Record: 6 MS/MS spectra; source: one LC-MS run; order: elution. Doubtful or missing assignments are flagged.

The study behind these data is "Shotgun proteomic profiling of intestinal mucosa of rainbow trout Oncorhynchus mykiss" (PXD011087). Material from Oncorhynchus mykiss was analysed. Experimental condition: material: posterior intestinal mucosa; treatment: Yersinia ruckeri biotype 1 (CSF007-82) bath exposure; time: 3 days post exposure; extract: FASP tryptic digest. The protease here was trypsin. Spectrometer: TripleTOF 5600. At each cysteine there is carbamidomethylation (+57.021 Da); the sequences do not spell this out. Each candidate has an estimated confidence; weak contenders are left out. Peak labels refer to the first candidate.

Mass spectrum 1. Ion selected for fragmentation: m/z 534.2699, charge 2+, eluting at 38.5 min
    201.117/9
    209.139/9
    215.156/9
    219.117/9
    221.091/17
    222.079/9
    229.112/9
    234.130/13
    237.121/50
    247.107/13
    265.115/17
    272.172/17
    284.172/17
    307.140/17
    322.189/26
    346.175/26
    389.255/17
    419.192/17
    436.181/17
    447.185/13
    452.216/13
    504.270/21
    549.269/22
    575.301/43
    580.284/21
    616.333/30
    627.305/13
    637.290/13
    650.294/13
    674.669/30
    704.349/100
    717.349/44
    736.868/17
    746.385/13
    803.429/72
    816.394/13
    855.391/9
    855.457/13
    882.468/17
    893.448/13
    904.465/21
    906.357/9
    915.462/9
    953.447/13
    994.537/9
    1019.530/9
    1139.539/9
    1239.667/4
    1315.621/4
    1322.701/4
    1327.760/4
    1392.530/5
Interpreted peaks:
* 237.121 = a2+
* 247.107 = b2-H2O+
* 265.115 = b2+
* 346.175 = b3-H2O+
* 504.270 = y4+
* 575.301 = y5+
* 704.349 = y6+
* 803.429 = y7+
* 904.465 = y8+
Top hit: YTVEADLTR
Probability: 0.95
Monoisotopic mass: 1066.5295 Da
Mass error: -4.0 ppm
Share of listed intensity explained: 38%
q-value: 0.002

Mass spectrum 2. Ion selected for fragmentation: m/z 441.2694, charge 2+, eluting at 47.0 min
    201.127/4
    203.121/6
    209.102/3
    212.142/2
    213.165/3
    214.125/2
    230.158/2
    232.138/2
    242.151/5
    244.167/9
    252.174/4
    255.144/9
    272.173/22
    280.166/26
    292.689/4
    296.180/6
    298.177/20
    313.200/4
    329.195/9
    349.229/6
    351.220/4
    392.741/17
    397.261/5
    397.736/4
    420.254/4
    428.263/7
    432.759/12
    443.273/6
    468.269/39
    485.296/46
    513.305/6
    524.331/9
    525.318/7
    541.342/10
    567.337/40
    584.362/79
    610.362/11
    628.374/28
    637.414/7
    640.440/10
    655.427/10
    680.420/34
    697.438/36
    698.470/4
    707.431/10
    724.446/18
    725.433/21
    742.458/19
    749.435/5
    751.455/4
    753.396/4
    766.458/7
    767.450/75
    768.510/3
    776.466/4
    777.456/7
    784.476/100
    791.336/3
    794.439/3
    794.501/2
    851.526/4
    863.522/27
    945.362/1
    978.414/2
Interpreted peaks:
* 201.127 = b2+
* 232.138 = y2+
* 280.166 = b3-H2O+
* 292.689 = y5++
* 298.177 = b3+
* 432.759 = precursor-NH3++
* 468.269 = y4-NH3+
* 485.296 = y4+
* 567.337 = y5-NH3+
* 584.362 = y5+
* 707.431 = b7+
Top hit: TVPVPRGR
Probability: 0.40

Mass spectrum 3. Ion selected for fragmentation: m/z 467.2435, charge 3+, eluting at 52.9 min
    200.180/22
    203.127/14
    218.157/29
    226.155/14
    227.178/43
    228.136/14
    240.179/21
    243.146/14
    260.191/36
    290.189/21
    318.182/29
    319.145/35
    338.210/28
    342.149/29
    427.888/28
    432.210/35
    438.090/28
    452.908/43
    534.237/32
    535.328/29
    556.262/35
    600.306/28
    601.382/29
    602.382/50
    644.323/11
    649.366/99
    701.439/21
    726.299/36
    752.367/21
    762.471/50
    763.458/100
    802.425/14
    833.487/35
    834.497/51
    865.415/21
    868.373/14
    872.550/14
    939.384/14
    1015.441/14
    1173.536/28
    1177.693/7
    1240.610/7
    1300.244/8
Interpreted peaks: no ion series assigned
Top hit: no peptide assigned

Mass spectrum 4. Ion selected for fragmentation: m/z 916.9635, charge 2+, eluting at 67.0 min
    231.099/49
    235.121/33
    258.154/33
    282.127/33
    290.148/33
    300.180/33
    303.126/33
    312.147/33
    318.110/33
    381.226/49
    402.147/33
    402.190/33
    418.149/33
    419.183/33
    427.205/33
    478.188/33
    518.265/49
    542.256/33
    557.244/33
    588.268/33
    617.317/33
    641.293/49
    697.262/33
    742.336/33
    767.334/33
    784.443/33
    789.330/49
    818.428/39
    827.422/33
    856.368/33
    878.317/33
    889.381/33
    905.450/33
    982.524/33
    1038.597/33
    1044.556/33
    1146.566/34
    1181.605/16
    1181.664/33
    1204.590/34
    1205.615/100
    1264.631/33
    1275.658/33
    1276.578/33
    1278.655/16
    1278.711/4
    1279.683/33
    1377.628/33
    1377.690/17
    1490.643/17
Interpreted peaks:
* 290.148 = y2+
* 419.183 = y3+
* 518.265 = y4+
* 617.317 = y5+
* 1044.556 = y8+
* 1204.590 = y9+
Top hit: LITETACQLWVVEDR
Probability: 0.60

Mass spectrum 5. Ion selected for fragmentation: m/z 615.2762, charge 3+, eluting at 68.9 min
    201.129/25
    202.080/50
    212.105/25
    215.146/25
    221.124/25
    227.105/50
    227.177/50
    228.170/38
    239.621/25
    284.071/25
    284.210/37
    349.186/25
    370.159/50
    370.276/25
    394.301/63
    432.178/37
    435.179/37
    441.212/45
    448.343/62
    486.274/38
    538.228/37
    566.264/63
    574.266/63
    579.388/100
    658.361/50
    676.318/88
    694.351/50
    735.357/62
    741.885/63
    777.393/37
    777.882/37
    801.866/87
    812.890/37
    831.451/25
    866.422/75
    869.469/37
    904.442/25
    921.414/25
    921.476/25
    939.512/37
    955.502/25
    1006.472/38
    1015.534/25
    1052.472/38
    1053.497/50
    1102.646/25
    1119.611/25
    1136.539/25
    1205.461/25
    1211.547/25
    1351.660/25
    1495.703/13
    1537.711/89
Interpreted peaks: no ion series assigned
Top hit: unidentified

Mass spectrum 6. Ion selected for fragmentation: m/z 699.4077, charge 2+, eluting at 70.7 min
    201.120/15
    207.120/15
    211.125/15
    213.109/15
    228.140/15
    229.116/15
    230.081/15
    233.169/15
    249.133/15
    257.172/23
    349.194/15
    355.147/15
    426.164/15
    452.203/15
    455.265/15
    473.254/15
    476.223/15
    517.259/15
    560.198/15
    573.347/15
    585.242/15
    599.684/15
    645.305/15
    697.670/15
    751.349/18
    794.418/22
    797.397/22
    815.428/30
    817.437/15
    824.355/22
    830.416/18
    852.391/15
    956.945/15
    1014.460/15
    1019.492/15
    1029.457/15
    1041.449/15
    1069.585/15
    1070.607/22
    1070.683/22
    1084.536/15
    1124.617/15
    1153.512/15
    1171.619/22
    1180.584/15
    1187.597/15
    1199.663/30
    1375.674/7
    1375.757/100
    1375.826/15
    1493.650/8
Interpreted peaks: no ion series assigned
Top hit: no peptide assigned